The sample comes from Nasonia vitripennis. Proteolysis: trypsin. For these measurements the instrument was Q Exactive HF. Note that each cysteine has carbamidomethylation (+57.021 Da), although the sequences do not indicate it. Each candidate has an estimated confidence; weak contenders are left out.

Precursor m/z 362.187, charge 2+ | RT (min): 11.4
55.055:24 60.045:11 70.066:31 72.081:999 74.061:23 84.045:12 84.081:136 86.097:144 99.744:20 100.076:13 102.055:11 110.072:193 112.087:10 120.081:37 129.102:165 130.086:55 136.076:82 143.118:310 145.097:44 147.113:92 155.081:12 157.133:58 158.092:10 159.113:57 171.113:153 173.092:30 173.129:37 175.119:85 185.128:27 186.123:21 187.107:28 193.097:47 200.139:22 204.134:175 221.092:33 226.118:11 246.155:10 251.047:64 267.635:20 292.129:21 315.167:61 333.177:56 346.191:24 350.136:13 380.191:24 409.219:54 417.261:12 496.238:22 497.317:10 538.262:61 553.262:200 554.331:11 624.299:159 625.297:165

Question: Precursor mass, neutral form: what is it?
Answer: It is 722.359 Da, since (m/z − 1.00728) × 2 gives that value.

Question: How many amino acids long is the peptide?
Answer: It contains 7 residues.

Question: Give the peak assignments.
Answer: y1+ +K (147.11) | y2+ +G (204.13) | y3+ +E (333.18) | y4+ +Y (496.24) | y5+ +G (553.26) | y6+ +A (624.30) | b2+ +VA (171.11) | y1-H2O+ (129.10) | y1-NH3+ (130.09) | y2-H2O+ (186.12) | y2-NH3+ (187.11) | y3-H2O+ (315.17) | a2+ (143.12) | a3+ (200.14) | internal GY-CO (193.10) | internal GY (221.09) | internal AGY (292.13) | internal GYE (350.14) | imm(V) (72.08) | imm(E-H2O) (84.05) | imm(K-NH3) (84.08) | imm(E) (102.06) | imm(Y) (136.08)

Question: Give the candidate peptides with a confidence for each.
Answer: VAGYEGK [0.99]

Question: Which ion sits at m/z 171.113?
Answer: Assignment for m/z 171.113: b2+, i.e. the first 2 residues (VA), charge 1+.

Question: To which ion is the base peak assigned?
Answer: m/z 72.081 represents imm(V), namely the immonium ion of valine.

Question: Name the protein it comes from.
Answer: Enolase (A0A7M7GCS8), residues 299 to 305; number of other genes with the same peptide: 2.

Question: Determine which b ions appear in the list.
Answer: b2.